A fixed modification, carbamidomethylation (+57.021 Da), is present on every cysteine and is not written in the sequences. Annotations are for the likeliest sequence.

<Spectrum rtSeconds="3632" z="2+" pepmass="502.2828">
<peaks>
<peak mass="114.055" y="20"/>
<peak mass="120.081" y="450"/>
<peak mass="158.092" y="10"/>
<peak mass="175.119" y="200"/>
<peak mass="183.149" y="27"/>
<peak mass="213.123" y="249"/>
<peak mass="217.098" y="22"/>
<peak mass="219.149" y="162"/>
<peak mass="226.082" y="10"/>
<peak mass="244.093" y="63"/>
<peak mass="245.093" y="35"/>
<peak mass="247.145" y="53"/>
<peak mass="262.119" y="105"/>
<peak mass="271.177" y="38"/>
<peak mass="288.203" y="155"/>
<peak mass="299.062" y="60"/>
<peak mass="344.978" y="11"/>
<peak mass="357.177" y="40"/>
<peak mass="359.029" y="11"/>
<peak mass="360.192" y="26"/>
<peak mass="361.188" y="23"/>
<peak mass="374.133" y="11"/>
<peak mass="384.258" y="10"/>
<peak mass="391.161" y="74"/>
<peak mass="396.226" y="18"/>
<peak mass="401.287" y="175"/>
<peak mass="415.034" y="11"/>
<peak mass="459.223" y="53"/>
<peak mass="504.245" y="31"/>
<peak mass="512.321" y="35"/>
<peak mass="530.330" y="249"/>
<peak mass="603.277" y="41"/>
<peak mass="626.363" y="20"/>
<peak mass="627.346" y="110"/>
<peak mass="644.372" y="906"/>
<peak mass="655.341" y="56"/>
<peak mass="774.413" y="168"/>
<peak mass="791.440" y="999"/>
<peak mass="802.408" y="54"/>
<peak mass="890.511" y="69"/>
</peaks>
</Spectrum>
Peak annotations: 175.119 = y1 +R, 288.203 = y2 +L, 401.287 = y3 +I, 530.330 = y4 +E, 644.372 = y5 +N, 791.440 = y6 +F, 396.226 = y6++, 890.511 = y7 +V, 114.055 = b1 +(ac)-A, 213.123 = b2 +V, 360.192 = b3 +F, 603.277 = b5 +NE, 158.092 = y1-NH3, 271.177 = y2-NH3, 384.258 = y3-NH3, 512.321 = y4-H2O, 626.363 = y5-H2O, 627.346 = y5-NH3, 774.413 = y6-NH3, 219.149 = VF-CO internal, 226.082 = NE-H2O internal, 244.093 = NE internal, 247.145 = VF internal, 262.119 = FN internal, 357.177 = NEI internal, 361.188 = VFN internal, 391.161 = FNE internal, 504.245 = FNEI internal, 120.081 = F immonium
Proposed sequence: (ac)-AVFNEILR
Reliability: confident
PTMs: acetylation on the N-terminus | Chemical formula: C46H74N12O13 | Theoretical neutral mass: 1002.5498 Da | Backbone bonds with an ion: 7 of 7 | Protein: HCLS1-binding protein 3 (HS1BP3, Q53T59) | Residues: 110-117 | Species: Homo sapiens | Observed mass: 1002.551 Da | Order not shown by the fragments: none

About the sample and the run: The sample originates from Homo sapiens. Protease: trypsin. Peptide fragmentation: HCD.